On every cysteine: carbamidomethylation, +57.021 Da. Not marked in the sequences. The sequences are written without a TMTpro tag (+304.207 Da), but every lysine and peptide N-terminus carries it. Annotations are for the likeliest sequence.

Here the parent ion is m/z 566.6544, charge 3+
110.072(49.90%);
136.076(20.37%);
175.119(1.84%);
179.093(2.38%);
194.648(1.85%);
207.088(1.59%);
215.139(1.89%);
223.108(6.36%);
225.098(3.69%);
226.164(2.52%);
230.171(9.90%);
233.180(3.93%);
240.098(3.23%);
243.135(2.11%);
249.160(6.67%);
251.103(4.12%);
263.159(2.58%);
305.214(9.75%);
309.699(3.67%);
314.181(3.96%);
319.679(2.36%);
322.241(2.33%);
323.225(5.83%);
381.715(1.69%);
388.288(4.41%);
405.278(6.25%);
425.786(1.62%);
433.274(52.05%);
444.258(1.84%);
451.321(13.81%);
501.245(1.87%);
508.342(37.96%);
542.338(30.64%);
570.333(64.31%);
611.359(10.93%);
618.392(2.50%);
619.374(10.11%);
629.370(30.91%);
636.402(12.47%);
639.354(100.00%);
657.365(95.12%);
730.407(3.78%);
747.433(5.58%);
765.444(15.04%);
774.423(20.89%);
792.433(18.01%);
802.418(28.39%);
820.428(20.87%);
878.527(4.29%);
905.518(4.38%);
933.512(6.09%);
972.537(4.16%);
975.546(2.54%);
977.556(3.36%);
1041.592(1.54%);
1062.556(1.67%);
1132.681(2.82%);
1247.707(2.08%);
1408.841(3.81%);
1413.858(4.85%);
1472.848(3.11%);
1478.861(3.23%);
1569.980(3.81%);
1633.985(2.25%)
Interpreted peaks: y(1) 451.321, y(1)^2 226.164, y(2) 508.342, y(3) 636.402, y(4) 765.444, y(5) 878.527, y(6) 1041.592, b(1) 433.274, b(2) 570.333, b(3) 657.365, b(4) 820.428, b(5) 933.512, b(6) 1062.556, y(3)-H2O 618.392, y(3)-NH3 619.374, y(4)-H2O 747.433, b(3)-H2O 639.354, b(4)-H2O 802.418, a(1) 405.278, a(2) 542.338, a(3) 629.370, a(4) 792.433, a(5) 905.518, int. HS-H2O 207.088, int. IE-CO 215.139, int. SY-CO 223.108, int. HS 225.098, int. IE 243.135, int. SY 251.103, int. HSYI 501.245, imm H 110.072, imm Y 136.076, whole tag 305.214
Best candidate: QHSYIEQGK
Confidence: very strong
PTMs: only the fixed ones
Molecular formula: C63[13C]14H122N16[15N]4O22
Theoretical neutral mass: 1696.9394 Da
Precursor mass error: +1.2 ppm
Share of listed intensity explained: 83%
Cleavages seen: 8 of 8
From protein: Transcriptional repressor CTCF (CTCF, P49711)
Species: Homo sapiens

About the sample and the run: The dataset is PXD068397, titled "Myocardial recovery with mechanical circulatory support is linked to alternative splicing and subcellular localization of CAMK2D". Sample species: Homo sapiens. The study seeks molecular signatures of myocardial recovery (reverse remodeling) after left ventricular assist device support in heart failure. Paired pre- and post-LVAD myocardial samples from responders and non-responders, plus non-failing control hearts, were profiled by RNA-seq and TMT proteomics and phosphoproteomics, with follow-up in rodent cardiomyocytes and engineered heart tissues. Peptides were produced with trypsin as the protease. Instrument = Q Exactive HF-X. Peaks come from MaxQuant's processed lists, in which most multiply charged fragments are given as 1+.